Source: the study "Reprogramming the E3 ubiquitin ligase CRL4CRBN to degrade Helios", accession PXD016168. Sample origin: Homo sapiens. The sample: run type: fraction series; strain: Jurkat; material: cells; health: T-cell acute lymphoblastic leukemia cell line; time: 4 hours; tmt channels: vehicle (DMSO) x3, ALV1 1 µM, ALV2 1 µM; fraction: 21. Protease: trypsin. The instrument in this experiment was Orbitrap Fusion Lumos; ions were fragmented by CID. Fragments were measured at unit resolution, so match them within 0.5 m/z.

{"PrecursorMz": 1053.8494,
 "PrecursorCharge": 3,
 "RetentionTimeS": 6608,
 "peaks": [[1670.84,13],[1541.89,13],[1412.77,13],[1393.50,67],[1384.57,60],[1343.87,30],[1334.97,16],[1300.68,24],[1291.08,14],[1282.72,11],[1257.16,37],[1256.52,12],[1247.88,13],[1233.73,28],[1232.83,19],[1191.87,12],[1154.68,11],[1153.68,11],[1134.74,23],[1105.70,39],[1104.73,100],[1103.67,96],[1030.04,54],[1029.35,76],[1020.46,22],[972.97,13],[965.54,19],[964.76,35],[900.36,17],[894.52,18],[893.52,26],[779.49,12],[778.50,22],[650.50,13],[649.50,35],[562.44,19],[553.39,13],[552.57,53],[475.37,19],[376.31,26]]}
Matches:
#1 LLQIIDRDGEEEEEEEEPLDESSVK[TMT6plex] | 99%
Calculated monoisotopic mass: 3158.5193 Da; Precursor error: +2.2 ppm; Explained intensity: 50%; Bonds covered: 12 of 24; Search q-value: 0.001; Precursor neutral mass: 3158.526 Da; Residues whose order the peaks leave open: L1-R7, D8-E10, P18-L19
Matched peaks: {"1103.67": "y8", "1029.35": "b17²⁺", "552.57": "y8²⁺", "964.76": "b16²⁺", "649.50": "y4", "376.31": "y1", "893.52": "y6", "1020.46": "b17-NH3²⁺ or b17-H2O²⁺", "778.50": "y5", "475.37": "y2", "1232.83": "y19²⁺ or y9", "562.44": "y3", "894.52": "y6 iso1", "900.36": "b15²⁺", "1291.08": "b22-NH3²⁺ or b22-H2O²⁺", "650.50": "y4 iso1", "1256.52": "b21²⁺", "1191.87": "b20²⁺", "779.49": "y5 iso1", "1282.72": "b11", "1154.68": "y18²⁺", "1153.68": "b10"}